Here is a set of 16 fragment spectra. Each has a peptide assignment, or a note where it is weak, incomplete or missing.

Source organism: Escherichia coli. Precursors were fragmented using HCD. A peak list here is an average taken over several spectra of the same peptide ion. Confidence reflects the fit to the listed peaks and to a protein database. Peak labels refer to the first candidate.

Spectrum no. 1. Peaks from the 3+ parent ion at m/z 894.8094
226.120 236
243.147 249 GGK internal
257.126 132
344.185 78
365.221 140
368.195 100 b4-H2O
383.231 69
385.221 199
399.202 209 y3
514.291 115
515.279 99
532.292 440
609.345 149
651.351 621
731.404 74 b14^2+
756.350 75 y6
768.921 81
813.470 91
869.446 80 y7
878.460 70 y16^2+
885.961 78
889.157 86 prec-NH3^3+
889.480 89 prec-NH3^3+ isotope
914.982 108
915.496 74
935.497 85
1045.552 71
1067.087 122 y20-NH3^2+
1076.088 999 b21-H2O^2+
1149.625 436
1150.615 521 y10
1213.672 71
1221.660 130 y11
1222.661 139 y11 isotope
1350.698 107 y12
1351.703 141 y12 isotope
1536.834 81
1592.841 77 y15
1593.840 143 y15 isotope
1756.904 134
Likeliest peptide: AAN(deam)KFPAIIYGGKEAPLAIELDHDK (good, 90%)
Bonds covered: 8 of 24
Source protein: Large ribosomal subunit protein bL25 (rplY, P68919)

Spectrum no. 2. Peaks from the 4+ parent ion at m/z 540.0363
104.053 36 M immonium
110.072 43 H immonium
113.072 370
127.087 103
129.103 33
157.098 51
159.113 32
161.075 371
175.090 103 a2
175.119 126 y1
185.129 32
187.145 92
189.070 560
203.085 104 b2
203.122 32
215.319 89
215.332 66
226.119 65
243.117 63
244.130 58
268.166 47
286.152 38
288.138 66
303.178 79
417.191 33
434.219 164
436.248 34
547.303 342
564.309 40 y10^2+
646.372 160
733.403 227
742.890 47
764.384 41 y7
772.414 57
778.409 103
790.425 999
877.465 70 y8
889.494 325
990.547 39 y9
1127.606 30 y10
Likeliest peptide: AMIATIASGN(deam)VHIISHPGNPR (good, 90%)
Bonds covered: 6 of 20

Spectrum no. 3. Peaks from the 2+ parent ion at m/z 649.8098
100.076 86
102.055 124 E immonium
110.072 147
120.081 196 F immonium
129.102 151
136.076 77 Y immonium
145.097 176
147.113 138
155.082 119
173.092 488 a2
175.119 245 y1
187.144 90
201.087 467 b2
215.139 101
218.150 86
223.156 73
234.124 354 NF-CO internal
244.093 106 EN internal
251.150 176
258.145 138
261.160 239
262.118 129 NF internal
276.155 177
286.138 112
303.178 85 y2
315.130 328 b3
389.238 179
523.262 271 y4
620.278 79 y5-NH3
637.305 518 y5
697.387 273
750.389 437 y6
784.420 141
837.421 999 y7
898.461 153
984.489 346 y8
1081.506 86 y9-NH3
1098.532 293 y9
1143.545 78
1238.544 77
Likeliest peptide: AENFSLNGYQR (firm, 99%)
Bonds covered: 8 of 10

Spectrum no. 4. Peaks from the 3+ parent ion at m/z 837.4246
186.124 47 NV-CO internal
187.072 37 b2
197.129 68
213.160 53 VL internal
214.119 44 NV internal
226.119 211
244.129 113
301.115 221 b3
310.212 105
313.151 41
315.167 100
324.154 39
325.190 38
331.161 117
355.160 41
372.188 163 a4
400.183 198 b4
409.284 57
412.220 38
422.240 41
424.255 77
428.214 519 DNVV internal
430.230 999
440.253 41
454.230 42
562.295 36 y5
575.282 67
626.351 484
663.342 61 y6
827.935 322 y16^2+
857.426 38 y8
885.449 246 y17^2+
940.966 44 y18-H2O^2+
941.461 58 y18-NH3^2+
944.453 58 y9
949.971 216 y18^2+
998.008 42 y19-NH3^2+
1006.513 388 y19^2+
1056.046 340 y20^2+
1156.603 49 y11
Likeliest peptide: ADNVVLEN(deam)GGRLDVLSGHTATNTR (firm, 99%)
Bonds covered: 12 of 23

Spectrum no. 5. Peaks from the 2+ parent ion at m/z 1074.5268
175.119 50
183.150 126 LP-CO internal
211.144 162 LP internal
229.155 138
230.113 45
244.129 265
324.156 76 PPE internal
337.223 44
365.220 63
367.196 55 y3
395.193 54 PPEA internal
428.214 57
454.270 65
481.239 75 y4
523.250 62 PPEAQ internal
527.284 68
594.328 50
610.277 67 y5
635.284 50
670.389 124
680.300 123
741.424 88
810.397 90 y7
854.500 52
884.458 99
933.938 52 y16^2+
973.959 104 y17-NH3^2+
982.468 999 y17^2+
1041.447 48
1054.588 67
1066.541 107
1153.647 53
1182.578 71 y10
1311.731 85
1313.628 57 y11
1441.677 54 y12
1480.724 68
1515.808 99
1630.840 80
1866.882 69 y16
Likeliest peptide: ALPPEAQQMMQLSIENGYK (firm, 99%)
Bonds covered: 9 of 18

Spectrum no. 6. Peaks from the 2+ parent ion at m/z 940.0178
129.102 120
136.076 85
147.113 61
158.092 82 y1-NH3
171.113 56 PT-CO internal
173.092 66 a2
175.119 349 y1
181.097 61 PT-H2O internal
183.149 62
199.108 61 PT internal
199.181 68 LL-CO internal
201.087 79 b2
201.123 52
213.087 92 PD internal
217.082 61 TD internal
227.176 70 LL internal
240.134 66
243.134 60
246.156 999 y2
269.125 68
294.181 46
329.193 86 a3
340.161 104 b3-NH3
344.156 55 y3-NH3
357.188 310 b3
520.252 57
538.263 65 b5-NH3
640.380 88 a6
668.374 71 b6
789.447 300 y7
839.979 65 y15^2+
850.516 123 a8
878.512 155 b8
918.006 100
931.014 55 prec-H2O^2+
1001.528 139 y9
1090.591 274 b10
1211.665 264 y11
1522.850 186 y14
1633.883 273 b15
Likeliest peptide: AERPTLPIPDLLTTDAR (good, 90%)
Bonds covered: 7 of 16
Source protein: Multicopper oxidase CueO (cueO, P36649)

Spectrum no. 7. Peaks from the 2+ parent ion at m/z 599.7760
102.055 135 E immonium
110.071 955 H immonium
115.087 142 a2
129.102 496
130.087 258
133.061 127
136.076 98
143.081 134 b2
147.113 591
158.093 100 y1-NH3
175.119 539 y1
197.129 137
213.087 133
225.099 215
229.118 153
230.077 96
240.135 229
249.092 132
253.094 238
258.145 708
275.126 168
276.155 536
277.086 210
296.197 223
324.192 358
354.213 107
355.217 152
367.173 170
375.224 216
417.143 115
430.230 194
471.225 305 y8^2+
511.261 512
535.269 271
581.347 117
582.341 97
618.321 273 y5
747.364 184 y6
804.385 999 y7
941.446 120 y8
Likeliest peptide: AADHGESINER (firm, 99%)
Bonds covered: 6 of 10
Source protein: Kdo(2)-lipid A phosphoethanolamine 7''-transferase (eptB, P37661)

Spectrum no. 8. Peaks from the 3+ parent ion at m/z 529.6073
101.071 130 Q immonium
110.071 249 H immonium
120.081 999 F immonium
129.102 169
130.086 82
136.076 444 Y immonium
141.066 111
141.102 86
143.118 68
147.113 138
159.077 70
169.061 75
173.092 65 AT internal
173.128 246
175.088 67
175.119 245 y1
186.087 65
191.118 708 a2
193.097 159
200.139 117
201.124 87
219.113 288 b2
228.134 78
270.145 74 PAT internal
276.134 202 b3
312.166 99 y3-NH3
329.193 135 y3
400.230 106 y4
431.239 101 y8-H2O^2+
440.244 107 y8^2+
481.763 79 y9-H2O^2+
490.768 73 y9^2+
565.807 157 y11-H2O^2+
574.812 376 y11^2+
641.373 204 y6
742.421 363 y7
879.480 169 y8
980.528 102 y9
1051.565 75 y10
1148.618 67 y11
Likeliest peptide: AFGYPATHTIQAPGR (firm, 99%)
Bonds covered: 11 of 14
Source protein: Galactokinase (galK, P0A6T3)

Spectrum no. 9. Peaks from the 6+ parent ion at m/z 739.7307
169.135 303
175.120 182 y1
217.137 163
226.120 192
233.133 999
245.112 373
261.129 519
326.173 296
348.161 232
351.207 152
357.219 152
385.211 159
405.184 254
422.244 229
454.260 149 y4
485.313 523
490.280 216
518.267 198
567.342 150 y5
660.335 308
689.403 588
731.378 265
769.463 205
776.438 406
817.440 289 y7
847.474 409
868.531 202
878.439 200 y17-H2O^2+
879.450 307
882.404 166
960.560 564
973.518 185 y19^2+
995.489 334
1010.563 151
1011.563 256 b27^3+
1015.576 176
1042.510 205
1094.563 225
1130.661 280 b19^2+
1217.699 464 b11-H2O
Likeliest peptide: AKITLVDRNHSHLWKPLLHEVATGSLDEGVDALSYLAHAR (tentative, 60%)

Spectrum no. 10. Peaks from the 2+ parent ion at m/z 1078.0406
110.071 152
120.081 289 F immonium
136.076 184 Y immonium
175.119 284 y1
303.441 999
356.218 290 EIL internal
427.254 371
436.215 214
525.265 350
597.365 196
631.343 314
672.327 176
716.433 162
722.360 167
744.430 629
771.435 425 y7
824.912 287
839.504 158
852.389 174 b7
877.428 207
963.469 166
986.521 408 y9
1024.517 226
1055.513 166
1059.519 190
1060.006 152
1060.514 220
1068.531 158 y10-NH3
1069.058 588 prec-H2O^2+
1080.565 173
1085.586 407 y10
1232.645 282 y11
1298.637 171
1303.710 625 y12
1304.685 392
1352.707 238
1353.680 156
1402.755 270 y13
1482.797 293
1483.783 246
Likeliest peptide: AEYEM(ox)LVAFVTNPGEILSR (good, 90%)
Bonds covered: 7 of 18
Source protein: TorCAD operon transcriptional regulatory protein TorR (torR, P38684)

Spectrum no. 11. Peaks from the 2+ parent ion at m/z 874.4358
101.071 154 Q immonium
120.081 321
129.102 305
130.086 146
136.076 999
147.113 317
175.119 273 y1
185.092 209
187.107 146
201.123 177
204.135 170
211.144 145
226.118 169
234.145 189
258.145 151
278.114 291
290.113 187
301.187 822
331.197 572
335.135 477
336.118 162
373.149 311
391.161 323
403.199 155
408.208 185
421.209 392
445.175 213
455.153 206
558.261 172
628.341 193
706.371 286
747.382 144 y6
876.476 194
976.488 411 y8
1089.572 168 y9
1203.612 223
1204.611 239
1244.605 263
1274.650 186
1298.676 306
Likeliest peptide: AAGATTAN(deam)ITQAIEQMR (good, 90%)
Bonds covered: 4 of 16
Source protein: Chaperone protein ClpB (clpB, P63284)

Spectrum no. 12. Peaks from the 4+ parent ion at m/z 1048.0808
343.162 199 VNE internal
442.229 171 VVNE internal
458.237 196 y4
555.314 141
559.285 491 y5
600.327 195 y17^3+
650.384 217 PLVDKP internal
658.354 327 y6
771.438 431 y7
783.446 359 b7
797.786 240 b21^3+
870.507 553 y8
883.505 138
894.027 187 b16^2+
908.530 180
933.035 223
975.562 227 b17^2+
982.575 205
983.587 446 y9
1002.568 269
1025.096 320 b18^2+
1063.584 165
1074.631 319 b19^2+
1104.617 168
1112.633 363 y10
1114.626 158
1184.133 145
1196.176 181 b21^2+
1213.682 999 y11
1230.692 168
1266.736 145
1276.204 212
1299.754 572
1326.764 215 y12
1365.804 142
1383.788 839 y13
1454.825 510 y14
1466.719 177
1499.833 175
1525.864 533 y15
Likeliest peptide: AIPKEMLPLVDKPLIQYVVNEC(cam)IAAGITEIVLVTHSSK (firm, 99%)
Bonds covered: 18 of 37
Source protein: UTP--glucose-1-phosphate uridylyltransferase (galU, P0AEP3)

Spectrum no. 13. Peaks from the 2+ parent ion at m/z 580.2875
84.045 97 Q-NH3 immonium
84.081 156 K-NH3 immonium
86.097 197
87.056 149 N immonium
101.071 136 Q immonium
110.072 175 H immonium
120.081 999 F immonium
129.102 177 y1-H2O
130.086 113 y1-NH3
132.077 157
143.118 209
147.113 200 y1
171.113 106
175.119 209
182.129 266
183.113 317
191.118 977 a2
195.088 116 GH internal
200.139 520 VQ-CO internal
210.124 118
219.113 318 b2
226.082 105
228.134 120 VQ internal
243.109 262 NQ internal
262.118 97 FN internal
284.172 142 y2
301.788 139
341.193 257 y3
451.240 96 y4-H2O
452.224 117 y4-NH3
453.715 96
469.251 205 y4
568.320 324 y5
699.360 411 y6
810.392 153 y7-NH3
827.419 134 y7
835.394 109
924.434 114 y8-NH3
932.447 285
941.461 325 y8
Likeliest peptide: AFNQMVQGHK (firm, 99%)
Bonds covered: 8 of 9
Source protein: Inhibitor of vertebrate lysozyme (ivy, P0AD59)

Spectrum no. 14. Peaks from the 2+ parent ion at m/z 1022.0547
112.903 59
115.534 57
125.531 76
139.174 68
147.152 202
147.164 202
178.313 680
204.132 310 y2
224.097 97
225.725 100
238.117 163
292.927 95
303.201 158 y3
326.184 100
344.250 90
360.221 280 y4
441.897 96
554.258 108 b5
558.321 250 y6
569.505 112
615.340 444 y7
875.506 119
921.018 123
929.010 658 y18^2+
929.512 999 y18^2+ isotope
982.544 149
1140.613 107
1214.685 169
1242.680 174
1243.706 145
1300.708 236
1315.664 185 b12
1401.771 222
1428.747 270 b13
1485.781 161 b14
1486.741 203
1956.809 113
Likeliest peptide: ADPNRPIGSFLFLGPTGVGK (good, 90%)
Bonds covered: 8 of 19
Source protein: Chaperone protein ClpB (clpB, P63284)

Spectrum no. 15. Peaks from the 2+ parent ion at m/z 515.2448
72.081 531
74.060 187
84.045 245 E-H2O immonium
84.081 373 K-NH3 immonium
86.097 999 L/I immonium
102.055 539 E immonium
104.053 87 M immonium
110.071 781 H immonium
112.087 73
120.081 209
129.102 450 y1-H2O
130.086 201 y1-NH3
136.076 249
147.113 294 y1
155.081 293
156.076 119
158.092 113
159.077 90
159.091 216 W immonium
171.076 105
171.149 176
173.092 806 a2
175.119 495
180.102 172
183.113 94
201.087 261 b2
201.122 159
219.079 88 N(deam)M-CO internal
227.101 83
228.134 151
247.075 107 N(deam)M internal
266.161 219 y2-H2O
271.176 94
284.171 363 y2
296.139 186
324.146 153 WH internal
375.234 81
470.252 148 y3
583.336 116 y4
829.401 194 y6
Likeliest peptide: AEN(deam)MLWHK (firm, 99%)
Bonds covered: 5 of 7
Source protein: Bifunctional aldehyde-alcohol dehydrogenase AdhE (adhE, P0A9Q7)

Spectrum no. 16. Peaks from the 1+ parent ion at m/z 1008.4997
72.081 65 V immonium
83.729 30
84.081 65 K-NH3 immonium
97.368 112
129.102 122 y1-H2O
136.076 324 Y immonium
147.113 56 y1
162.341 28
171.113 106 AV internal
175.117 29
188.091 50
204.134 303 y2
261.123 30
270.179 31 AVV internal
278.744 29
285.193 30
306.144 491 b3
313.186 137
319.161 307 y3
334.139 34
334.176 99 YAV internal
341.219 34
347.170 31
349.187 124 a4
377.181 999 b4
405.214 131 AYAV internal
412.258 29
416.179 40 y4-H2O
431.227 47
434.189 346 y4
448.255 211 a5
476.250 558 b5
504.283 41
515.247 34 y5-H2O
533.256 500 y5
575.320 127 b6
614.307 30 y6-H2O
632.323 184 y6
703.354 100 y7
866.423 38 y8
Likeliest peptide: AAYAVVDDGK (firm, 99%)
Bonds covered: 8 of 9
Source protein: NADP-dependent malic enzyme (maeB, P76558)